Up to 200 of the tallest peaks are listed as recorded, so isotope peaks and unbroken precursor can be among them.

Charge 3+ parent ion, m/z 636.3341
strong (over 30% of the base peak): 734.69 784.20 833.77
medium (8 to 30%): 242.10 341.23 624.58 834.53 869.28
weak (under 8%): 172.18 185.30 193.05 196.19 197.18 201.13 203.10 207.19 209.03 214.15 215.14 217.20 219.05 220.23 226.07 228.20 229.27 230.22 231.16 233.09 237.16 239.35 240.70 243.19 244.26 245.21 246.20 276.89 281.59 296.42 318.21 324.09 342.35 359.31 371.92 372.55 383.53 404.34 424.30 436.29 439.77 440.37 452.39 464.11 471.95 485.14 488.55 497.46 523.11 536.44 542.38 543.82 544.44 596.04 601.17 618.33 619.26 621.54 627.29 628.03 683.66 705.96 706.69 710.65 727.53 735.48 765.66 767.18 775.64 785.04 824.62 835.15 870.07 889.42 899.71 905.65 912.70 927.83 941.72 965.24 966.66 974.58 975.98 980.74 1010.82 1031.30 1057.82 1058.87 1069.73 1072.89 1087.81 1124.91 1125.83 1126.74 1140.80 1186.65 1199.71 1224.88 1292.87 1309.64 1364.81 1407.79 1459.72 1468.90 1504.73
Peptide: [Carbamidomethyl]-IAVVGYGSQGHAHAQNLK 0.85
Chemical formula: C83H131N27O25
Precursor mass error: -0.2 ppm
Explained intensity: 73%
Bond coverage: 7 of 17
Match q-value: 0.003
Organism: Staphylococcus aureus
Order not fixed by the main ion series: S8-K18
Interpreted peaks:
ion	m/z
a(2)	214.15
b(2)	242.10
b(3)	341.23
b(4)	440.37
b(5)	497.46
y(11)++	596.04
y(12)++	624.58
y(13)++	705.96
y(14)++	734.69
y(15)++	784.20
y(16)++	833.77
y(17)++	869.28

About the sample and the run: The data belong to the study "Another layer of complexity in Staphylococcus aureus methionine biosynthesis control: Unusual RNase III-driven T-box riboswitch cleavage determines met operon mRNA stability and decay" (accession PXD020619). Sample source (organism): Staphylococcus aureus subsp. aureus str. Newman. The sample: strain: Newman; material: cells; medium: chemically defined medium without methionine; treatment: methionine addition after methionine deprivation; dose: 10 mM methionine. The proteins had been digested by trypsin. The fragment scans are low resolution (about ±0.5 m/z).